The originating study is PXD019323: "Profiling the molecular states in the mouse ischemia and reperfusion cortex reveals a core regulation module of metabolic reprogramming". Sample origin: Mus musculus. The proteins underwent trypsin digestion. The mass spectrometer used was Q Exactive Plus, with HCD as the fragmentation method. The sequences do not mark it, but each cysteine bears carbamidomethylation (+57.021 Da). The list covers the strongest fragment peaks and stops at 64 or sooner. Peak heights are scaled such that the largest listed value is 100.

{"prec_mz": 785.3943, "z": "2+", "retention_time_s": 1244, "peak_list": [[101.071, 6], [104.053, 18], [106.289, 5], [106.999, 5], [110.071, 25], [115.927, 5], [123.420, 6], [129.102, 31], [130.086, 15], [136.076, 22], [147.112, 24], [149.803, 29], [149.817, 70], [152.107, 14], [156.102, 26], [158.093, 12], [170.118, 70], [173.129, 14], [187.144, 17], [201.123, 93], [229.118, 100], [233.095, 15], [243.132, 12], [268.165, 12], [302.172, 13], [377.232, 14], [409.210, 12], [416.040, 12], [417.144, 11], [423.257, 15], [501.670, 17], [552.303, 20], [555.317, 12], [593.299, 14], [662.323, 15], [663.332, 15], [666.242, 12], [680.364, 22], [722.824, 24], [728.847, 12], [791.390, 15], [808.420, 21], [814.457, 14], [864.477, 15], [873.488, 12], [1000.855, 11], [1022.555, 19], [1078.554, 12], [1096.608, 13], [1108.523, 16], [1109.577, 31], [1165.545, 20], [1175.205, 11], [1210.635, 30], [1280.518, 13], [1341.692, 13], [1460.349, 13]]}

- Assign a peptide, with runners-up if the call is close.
  VEMTSK(hib)QQEYLK
Certainty: probable

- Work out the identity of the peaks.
  101.07: immonium Q | 104.05: immonium M | 129.10: y1-H2O+ | 130.09: y1-NH3+ | 136.08: immonium Y | 147.11: y1+ | 201.12: a2+ | 229.12: b2+ | 233.10: internal MT | 302.17: internal SK(hib) | 423.26: y3+ | 552.30: y4+ | 663.33: y5-NH3+ | 680.36: y5+ | 791.39: y6-NH3+ | 808.42: y6+ | 1022.56: y7+ | 1109.58: y8+ | 1210.64: y9+ | 1341.69: y10+

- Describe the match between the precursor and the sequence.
  The mass error is -1.0 ppm, as the calculated m/z is 785.3951.